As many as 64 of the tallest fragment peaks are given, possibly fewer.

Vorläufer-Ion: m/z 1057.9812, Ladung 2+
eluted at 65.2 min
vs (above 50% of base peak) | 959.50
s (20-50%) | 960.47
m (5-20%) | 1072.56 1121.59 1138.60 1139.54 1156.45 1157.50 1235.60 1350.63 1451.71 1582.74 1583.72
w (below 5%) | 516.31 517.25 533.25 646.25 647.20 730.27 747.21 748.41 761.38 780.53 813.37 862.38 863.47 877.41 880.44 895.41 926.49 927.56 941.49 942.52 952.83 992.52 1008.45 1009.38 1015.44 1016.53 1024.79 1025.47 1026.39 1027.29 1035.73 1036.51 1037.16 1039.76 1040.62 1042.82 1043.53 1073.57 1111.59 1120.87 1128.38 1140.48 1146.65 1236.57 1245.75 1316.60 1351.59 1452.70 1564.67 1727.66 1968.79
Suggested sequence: FNDGVMTDYIPTDEELQK - very high
Theoretical neutral mass: 2113.9514 Da
Cleavages seen: 7 of 17
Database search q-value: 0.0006
Organism: Butyrivibrio fibrisolvens
Measured neutral mass: 2113.948 Da
Marked peaks: 533.25 = b5, 761.38 = y6, 880.44 = b8, 941.49 = y8-H2O, 959.50 = y8, 960.47 = y8 13C, 1015.44 = a9, 1025.47 = b9-H2O, 1043.53 = b9, 1072.56 = y9, 1073.57 = y9 13C, 1138.60 = b10-H2O, 1139.54 = b10-NH3, 1140.48 = b10-NH3 13C, 1156.45 = b10, 1157.50 = b10 13C, 1235.60 = y10, 1350.63 = y11, 1351.59 = y11 13C, 1451.71 = y12, 1582.74 = y13, 1583.72 = y13 13C

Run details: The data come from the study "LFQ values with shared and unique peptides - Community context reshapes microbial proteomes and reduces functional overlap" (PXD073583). Experimental condition: medium: YCFA medium. For digestion, trypsin was used. Fragmentation was done with CID. Low-resolution MS/MS; allow 0.5 m/z on fragment masses.